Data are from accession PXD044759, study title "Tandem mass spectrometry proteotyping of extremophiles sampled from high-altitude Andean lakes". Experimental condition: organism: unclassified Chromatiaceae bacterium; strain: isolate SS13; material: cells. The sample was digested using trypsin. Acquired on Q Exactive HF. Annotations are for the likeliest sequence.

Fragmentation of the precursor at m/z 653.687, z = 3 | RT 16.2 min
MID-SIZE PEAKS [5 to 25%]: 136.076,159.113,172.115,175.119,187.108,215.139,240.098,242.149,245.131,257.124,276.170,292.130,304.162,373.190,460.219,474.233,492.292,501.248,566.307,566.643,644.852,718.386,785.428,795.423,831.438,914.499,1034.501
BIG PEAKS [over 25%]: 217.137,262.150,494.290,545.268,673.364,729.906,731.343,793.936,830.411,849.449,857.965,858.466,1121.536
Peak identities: 159.113 internal SV-CO, 175.119 y1, 187.108 internal SV, 217.137 a2, 242.149 internal LQ, 245.131 b2, 257.124 internal QQ, 373.190 b3, 492.292 y4, 494.290 y8(2+), 501.248 b4, 644.852 y11(2+), 673.364 y12(2+), 718.386 y6, 729.906 y13(2+), 785.428 y14-NH3(2+), 793.936 y14(2+), 849.449 y15-NH3(2+), 857.965 y15(2+), 858.466 y15(2+)+i, 914.499 y16(2+)
Peptide: MLQQIGSVDRIPEFVAR
Confidence: 99%
Mods: none
Formula: C86H143N25O25S
Calculated monoisotopic mass: 1958.0408 Da
Backbone bonds with an ion: 10 of 16
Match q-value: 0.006